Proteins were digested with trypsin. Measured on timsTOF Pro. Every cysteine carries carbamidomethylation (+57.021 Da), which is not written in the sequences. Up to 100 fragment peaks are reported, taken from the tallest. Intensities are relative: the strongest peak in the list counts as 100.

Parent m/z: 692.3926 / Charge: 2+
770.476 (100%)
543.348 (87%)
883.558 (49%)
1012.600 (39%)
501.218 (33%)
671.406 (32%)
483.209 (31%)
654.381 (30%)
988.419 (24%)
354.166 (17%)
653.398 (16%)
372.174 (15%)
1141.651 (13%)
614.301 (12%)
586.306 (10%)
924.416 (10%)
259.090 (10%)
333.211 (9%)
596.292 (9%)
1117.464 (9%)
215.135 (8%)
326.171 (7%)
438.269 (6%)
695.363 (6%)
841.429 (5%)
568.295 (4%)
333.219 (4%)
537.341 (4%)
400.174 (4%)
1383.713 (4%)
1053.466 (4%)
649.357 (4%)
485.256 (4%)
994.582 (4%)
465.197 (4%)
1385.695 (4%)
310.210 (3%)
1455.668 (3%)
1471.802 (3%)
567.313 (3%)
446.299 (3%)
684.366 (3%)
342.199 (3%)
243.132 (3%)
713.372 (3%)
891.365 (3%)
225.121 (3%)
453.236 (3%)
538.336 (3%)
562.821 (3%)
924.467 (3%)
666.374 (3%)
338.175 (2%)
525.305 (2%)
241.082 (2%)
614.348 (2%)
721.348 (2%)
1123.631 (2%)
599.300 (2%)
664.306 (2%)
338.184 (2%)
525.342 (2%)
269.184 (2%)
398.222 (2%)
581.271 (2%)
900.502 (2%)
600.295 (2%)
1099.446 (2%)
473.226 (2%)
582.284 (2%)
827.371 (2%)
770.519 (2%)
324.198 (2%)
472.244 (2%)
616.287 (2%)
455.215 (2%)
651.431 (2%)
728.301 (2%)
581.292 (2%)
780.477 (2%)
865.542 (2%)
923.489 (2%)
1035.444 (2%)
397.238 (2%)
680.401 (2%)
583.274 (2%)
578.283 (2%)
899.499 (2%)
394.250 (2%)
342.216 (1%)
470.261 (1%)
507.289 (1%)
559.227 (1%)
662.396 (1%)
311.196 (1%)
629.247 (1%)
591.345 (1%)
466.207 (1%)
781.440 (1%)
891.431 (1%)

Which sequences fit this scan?
ELEEIVQPIVSK
P(correct): 0.99

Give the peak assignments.
y7 (770.476), y5 (543.348), y8 (883.558), y9 (1012.600), b4 (501.218), y6 (671.406), b4-H2O (483.209), y6-NH3 (654.381), b3-H2O (354.166), y6-H2O (653.398), b3 (372.174), y10 (1141.651), b5 (614.301), a5 (586.306), EE internal (259.090), y3 (333.211), b5-H2O (596.292), a2 (215.135), IVQP internal (438.269), b6-H2O (695.363), b7 (841.429), LEEI internal (485.256), y9-H2O (994.582), PIV internal (310.210), y4 (446.299), EIV internal (342.199), b2 (243.132), b6 (713.372), b2-H2O (225.121), EE-H2O internal (241.082), y10-H2O (1123.631), y5-H2O (525.342), a4 (473.226), y8-H2O (865.542), EIVQ internal (470.261)

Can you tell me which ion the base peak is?
The peak at m/z 770.476 comes from y7, that is, the last 7 residues (VQPIVSK), charge 1+.

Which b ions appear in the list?
b2, b3, b4, b5, b6 and b7.